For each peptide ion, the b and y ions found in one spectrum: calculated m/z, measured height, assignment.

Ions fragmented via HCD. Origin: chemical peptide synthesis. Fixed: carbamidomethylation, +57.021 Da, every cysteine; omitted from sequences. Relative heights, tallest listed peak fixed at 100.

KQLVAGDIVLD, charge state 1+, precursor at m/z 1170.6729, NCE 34
247.129, 1 [y2]
257.161, 17 [b2]
346.197, 2 [y3]
370.245, 36 [b3]
469.313, 62 [b4]
540.350, 47 [b5]
597.372, 21 [b6]
702.367, 3 [y7]
712.399, 100 [b7]
801.435, 2 [y8]
825.483, 78 [b8]
924.551, 66 [b9]
1037.635, 27 [b10]

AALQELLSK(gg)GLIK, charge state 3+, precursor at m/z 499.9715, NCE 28
143.081, 37 [b2]
147.113, 20 [y1]
256.166, 9 [b3]
260.197, 10 [y2]
336.724, 2 [y5^2]
373.281, 3 [y3]
380.240, 16 [y6^2]
384.224, 3 [b4]
430.302, 20 [y4]
436.782, 18 [y7^2]
493.324, 7 [y8^2]
513.267, 14 [b5]
557.845, 12 [y9^2]
621.874, 37 [y10^2]
626.351, 15 [b6]
672.440, 13 [y5]
678.417, 100 [y11^2]
713.935, 29 [y12^2]
739.435, 3 [b7]
759.472, 53 [y6]
872.556, 24 [y7]
985.640, 11 [y8]
1114.683, 19 [y9]
1242.742, 1 [y10]

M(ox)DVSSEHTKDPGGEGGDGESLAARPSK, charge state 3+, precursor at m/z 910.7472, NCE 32
147.113, 2 [y1]
263.070, 27 [b2]
331.198, 13 [y3]
362.138, 29 [b3]
415.248, 3 [y8^2]
449.170, 5 [b4]
487.299, 6 [y4]
508.280, 6 [y10^2]
558.336, 10 [y5]
565.794, 2 [y11^2]
573.740, 3 [b10^2]
594.304, 2 [y12^2]
622.815, 6 [y13^2]
629.373, 27 [y6]
650.777, 2 [b12^2]
715.847, 5 [y15^2]
742.457, 11 [y7]
743.809, 6 [b14^2]
772.320, 3 [b15^2]
792.884, 100 [y17^2]
800.831, 3 [b16^2]
802.304, 8 [b7]
829.489, 37 [y8]
850.398, 5 [y18^2]
858.344, 13 [b17^2]
886.855, 3 [b18^2]
903.351, 5 [b8]
914.445, 8 [y19^2]
951.376, 6 [b19^2]
958.532, 8 [y9]
964.969, 10 [y20^2]
994.892, 5 [b20^2]
1015.553, 37 [y10]
1031.446, 5 [b9]
1033.499, 16 [y21^2]
1098.020, 8 [y22^2]
1130.580, 8 [y11]
1141.536, 6 [y23^2]
1146.473, 31 [b10]
1185.052, 21 [y24^2]
1187.601, 11 [y12]
1200.522, 3 [b24^2]
1234.586, 3 [y25^2]
1244.623, 24 [y13]
1292.099, 3 [y26^2]
1300.547, 3 [b12]
1373.666, 3 [y14]
1430.687, 3 [y15]
1487.708, 3 [y16]
1584.761, 19 [y17]
1699.788, 3 [y18]

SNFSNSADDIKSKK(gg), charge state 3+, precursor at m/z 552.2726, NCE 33
131.081, 2 [y1^2]
202.082, 100 [b2]
302.692, 2 [y4^2]
349.151, 11 [b3]
359.235, 15 [y5^2]
389.251, 7 [y2]
416.748, 6 [y6^2]
436.183, 5 [b4]
474.261, 9 [y7^2]
476.283, 29 [y3]
509.780, 19 [y8^2]
553.296, 53 [y9^2]
604.378, 27 [y4]
610.318, 67 [y10^2]
653.833, 98 [y11^2]
717.462, 17 [y5]
727.368, 71 [y12^2]
832.489, 16 [y6]
947.516, 28 [y7]
1018.553, 17 [y8]
1105.585, 14 [y9]
1219.628, 3 [y10]
1306.660, 1 [y11]

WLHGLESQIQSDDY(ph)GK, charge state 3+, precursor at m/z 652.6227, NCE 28
147.113, 4 [y1]
204.134, 5 [y2]
219.118, 1 [b3^2]
368.692, 2 [b6^2]
382.629, 2 [y6^2]
412.208, 7 [b7^2]
437.230, 10 [b3]
446.658, 11 [y7^2]
447.164, 16 [y3]
476.238, 21 [b8^2]
503.200, 4 [y8^2]
532.780, 7 [b9^2]
562.191, 18 [y4]
607.335, 6 [b5]
640.325, 1 [b11^2]
677.218, 25 [y5]
736.378, 22 [b6]
764.250, 100 [y6]
823.410, 12 [b7]
892.308, 7 [y7]
951.468, 66 [b8]
1005.392, 18 [y8]
1064.552, 22 [b9]

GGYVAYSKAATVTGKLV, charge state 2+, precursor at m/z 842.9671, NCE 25
231.170, 4 [y2]
278.114, 21 [b3]
359.265, 4 [y3]
377.182, 17 [b4]
416.287, 12 [y4]
448.219, 21 [b5]
517.334, 12 [y5]
611.282, 8 [b6]
654.880, 8 [y13^2]
698.314, 4 [b7]
704.414, 8 [y14^2]
717.451, 8 [y7]
727.886, 8 [b15^2]
784.428, 100 [b16^2]
788.488, 4 [y8]
859.525, 8 [y9]
897.446, 8 [b9]
968.484, 12 [b10]
987.620, 4 [y10]
1069.531, 8 [b11]
1074.652, 12 [y11]
1168.600, 17 [b12]
1237.715, 12 [y12]
1269.647, 8 [b13]
1308.752, 12 [y13]
1326.669, 4 [b14]

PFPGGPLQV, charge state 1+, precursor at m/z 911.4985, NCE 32
245.128, 9 [b2]
246.145, 7 [y2]
399.203, 1 [b4]
456.224, 3 [b5]
456.282, 10 [y4]
513.303, 8 [y5]
553.277, 2 [b6]
570.325, 2 [y6]
666.361, 5 [b7]
667.377, 100 [y7]
794.420, 5 [b8]
814.446, 9 [y8]

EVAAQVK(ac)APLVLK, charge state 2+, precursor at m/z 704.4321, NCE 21
147.113, 11 [y1]
229.118, 14 [b2]
260.197, 31 [y2]
300.155, 18 [b3]
359.265, 10 [y3]
371.193, 18 [b4]
455.310, 4 [y8^2]
472.349, 1 [y4]
499.251, 25 [b5]
519.340, 29 [y9^2]
554.858, 34 [y10^2]
569.402, 49 [y5]
574.837, 1 [b11^2]
590.377, 47 [y11^2]
598.320, 32 [b6]
639.911, 2 [y12^2]
640.439, 61 [y6]
768.425, 20 [b7]
810.545, 100 [y7]
839.462, 21 [b8]
909.613, 68 [y8]
1037.672, 42 [y9]
1049.599, 4 [b10]
1108.709, 22 [y10]
1148.667, 12 [b11]
1179.746, 15 [y11]
1261.751, 5 [b12]